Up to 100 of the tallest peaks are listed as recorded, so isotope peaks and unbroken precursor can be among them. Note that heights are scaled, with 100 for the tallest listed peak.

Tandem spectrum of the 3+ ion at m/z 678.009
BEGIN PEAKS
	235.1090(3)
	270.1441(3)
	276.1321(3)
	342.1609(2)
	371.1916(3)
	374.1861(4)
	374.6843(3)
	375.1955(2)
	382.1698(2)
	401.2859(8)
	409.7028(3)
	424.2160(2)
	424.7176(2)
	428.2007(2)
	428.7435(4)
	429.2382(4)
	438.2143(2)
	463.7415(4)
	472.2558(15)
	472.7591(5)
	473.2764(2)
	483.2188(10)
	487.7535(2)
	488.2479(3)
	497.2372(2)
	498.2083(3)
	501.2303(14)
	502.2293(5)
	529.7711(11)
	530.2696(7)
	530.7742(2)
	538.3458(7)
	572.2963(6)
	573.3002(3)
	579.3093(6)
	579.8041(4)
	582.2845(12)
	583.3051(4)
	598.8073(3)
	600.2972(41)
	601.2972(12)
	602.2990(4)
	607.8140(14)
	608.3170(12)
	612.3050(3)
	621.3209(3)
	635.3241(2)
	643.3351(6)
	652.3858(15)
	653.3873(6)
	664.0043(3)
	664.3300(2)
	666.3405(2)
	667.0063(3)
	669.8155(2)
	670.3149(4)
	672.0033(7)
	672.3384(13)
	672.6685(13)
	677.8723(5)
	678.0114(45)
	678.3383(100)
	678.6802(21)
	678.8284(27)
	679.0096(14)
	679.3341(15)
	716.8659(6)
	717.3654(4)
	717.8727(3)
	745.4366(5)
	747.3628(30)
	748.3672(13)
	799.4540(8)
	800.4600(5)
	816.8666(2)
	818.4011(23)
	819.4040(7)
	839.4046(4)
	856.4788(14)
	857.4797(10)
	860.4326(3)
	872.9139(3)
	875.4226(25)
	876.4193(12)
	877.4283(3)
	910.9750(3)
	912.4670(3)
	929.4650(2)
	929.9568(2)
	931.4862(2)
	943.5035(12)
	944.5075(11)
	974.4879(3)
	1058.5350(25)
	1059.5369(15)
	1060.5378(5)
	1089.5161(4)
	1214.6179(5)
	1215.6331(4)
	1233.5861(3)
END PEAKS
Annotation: 371.1916 is b4-H2O; 438.2143 is y7²⁺; 487.7535 is y8²⁺; 672.0033 is precursor-H2O³⁺; 672.3384 is precursor-NH3³⁺; 672.6685 is precursor-NH3³⁺+i; 678.0114 is precursor³⁺; 856.4788 is b9; 857.4797 is b9+i; 875.4226 is y7; 876.4193 is y7+i; 877.4283 is y7+2i; 943.5035 is b10; 944.5075 is b10+i; 974.4879 is y8; 1058.5350 is b11; 1059.5369 is b11+i; 1060.5378 is b11+2i; 1089.5161 is y9
Best hit: TLSSLGISPSDVHVVYDDK
Conf.: possible
Also possible: TLSSLGISPSDHVVVYDDK (unlikely)
The order of two neighbouring residues is in doubt.
Measured neutral mass: 2031.005 Da

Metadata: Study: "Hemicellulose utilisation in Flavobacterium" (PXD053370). Sample from Flavobacterium sp. F52. Experimental condition: strain: DSM2064 (UW101); material: whole cells; medium: minimal A medium with xyloglucan. Proteins were digested with trypsin. Spectra from Orbitrap Fusion.